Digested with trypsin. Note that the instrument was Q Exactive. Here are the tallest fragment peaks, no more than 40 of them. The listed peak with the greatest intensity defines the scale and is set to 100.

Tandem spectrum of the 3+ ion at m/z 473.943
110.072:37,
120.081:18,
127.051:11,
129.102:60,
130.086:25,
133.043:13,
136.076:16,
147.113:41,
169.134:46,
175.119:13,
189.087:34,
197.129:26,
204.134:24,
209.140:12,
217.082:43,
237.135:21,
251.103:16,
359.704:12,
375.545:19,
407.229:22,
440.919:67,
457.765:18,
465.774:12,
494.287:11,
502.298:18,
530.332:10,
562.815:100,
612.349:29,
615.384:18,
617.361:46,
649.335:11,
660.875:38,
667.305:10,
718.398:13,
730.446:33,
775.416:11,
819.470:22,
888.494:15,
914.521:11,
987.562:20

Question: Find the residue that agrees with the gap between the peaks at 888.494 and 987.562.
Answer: The gap comes to 99.068. The residue that fits is valine (V), residue mass 99.068.

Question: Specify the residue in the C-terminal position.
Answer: Lysine [K].

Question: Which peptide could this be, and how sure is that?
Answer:
1. VPVHVERPVPYK (near certain)

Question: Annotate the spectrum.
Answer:
imm(H)	110.072
y1-H2O	129.102
y1-NH3	130.086
imm(Y)	136.076
y1	147.113
a2	169.134
b2	197.129
internal VH-CO	209.140
internal VH	237.135
y9^3	375.545
y3	407.229
y11^3	440.919
b8^2	457.765
y8^2	494.287
y9^2	562.815
y10^2	612.349
y11^2	660.875
internal PVHVER	718.398
y7	888.494
b8	914.521
y8	987.562